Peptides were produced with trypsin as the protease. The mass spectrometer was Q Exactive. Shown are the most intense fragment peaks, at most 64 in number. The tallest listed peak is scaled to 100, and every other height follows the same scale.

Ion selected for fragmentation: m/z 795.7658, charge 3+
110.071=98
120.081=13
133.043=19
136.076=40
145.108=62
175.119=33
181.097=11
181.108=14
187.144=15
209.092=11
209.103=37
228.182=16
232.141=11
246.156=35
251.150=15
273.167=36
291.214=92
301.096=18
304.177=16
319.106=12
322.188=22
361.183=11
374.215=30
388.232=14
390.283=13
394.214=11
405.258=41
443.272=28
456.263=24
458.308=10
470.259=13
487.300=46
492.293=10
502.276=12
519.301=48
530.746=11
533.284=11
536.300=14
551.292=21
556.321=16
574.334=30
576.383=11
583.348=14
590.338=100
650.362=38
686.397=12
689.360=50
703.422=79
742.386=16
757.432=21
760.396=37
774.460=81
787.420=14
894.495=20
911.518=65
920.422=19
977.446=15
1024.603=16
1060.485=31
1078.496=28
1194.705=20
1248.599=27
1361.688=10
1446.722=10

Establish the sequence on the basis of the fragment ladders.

Precursor at m/z 795.7658 and 3+, hence neutral mass 2384.276 Da.

For the y series, read from the C-terminus and start from water plus a proton (19.018):
y1 291.214: +272.196 = K(+144.10)
y2 405.258: +114.044 = N
y3 519.301: +114.043 = N
y4 590.338: +71.037 = A
y5 703.422: +113.084 = L/I
y6 774.460: +71.038 = A
y7 911.518: +137.058 = H
y8 1024.603: +113.085 = L/I
y10 1194.705: +170.102 = a gap that fits A + V, or G + L/I (order open)
Beyond the last y ion, up to the whole peptide (MH+): 1190.58 = a stretch of undetermined residues

Reading from the N-terminal end, the b series starts at a proton (1.007):
b1 273.167: +272.160 = Q with the terminal +144.10
b2 374.215: +101.048 = T
b3 487.300: +113.085 = L/I
b4 574.334: +87.034 = S
b5 689.360: +115.026 = a gap consistent with D
b6 760.396: +71.036 = A
b7 920.422: +160.026 = C(+57.02)
b8 977.446: +57.024 = G
b9 1078.496: +101.050 = T
b11 1248.599: +170.103 = a gap that fits A + V, or G + L/I (order open)
b12 1361.688: +113.089 = L/I

Joining the ladders at b 1078.496 and y 1194.705: 113.09 = L/I
Joining the ladders at b 1248.599 and y 1194.705: 57.01 = G

That gives [+144.1021]-QTLS[115.026]AC[+57.0215]GTLGLLHALANNK[+144.1021]; these steps do not settle the rest. Leu and Ile weigh the same, so both are written L.

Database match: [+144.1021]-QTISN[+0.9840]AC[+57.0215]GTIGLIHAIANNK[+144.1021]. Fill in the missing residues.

115.026 = N[+0.9840] (calculated 115.027)
Total: 2384.273 Da calculated, 2384.276 Da from the precursor.

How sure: almost certain, 99%
Annotation:
- 110.071: immonium H
- 133.043: immonium C(cam)
- 145.108: cleaved tag
- 181.108: int HA-CO
- 209.103: int HA
- 251.150: int IH
- 273.167: b1
- 291.214: y1
- 301.096: int C[+57.0215]GT-H2O
- 319.106: int C[+57.0215]GT
- 322.188: int IHA
- 374.215: b2
- 388.232: y2-NH3
- 405.258: y2
- 456.263: y7(2+)
- 487.300: b3
- 502.276: y3-NH3
- 519.301: y3
- 556.321: b4-H2O
- 574.334: b4
- 590.338: y4
- 686.397: y5-NH3
- 689.360: b5
- 703.422: y5
- 742.386: b6-H2O
- 757.432: y6-NH3
- 760.396: b6
- 774.460: y6
- 894.495: y7-NH3
- 911.518: y7
- 920.422: b7
- 977.446: b8
- 1024.603: y8
- 1060.485: b9-H2O
- 1078.496: b9
- 1194.705: y10
- 1248.599: b11
- 1361.688: b12